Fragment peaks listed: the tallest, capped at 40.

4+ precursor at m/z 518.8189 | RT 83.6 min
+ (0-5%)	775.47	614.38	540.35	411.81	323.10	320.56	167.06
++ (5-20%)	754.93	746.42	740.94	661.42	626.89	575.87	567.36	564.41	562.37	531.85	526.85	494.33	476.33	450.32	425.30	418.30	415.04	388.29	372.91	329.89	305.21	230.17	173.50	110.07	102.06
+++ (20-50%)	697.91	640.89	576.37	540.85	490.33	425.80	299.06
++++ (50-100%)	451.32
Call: (+304.21)-LK(+304.21)ETAENNLK(+304.21)
ID confidence: secure
Other possibilities: nothing close
Calculated monoisotopic mass: 2071.2459 Da; Intensity explained: 71%; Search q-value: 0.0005; Organism: Mus musculus; Measured neutral mass: 2071.246 Da; Residues whose order the peaks leave open: none
Ion assignments: 451.32 = y(1); 564.41 = y(2); 418.30 = b(1); 425.80 = b(2)²⁺; 490.33 = b(3)²⁺; 540.85 = b(4)²⁺; 576.37 = b(5)²⁺; 640.89 = b(6)²⁺; 697.91 = b(7)²⁺; 754.93 = b(8)²⁺; 661.42 = y(3)-NH3; 775.47 = y(4)-NH3; 531.85 = b(4)-H2O²⁺; 567.36 = b(5)-H2O²⁺; 746.42 = b(8)-NH3²⁺; 102.06 = immonium E; 305.21 = tag ion

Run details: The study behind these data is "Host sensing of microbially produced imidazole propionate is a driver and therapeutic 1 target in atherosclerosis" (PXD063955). The sample comes from Mus musculus. enzyme=trypsin. The measurements used Orbitrap Fusion as the mass spectrometer and HCD for fragmentation.